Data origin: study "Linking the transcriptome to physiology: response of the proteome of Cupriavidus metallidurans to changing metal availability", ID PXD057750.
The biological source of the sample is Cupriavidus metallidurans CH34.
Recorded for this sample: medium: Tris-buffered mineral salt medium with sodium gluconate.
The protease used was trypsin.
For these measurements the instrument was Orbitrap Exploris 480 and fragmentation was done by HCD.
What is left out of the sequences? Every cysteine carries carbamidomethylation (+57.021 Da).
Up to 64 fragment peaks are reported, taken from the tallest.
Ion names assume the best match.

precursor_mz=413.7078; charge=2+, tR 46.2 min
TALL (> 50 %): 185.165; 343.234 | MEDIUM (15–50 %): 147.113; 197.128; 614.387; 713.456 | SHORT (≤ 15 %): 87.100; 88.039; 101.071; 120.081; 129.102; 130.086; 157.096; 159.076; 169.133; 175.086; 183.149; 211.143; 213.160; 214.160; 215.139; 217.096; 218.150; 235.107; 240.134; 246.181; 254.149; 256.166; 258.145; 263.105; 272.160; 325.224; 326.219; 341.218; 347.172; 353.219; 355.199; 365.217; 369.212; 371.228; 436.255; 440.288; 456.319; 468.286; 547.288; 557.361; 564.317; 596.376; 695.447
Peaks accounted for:
88.039: a1
101.071: imm. Q
120.081: imm. F
129.102: y1-H2O
130.086: y1-NH3
147.113: y1
218.150: y2
235.107: a2
263.105: b2
365.217: y3
436.255: y4
547.288: y5-NH3
564.317: y5
Peptide: DFQAFAK (0.99)
Calculated mass: 825.4021 Da; Precursor error: -1.3 ppm; Share of listed intensity explained: 17%; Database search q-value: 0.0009; Source protein: Sulfurtransferase, predicted redox protein, regulator of disulfide-bond formation (sirA, Q1LQ79); Measured neutral mass: 825.401 Da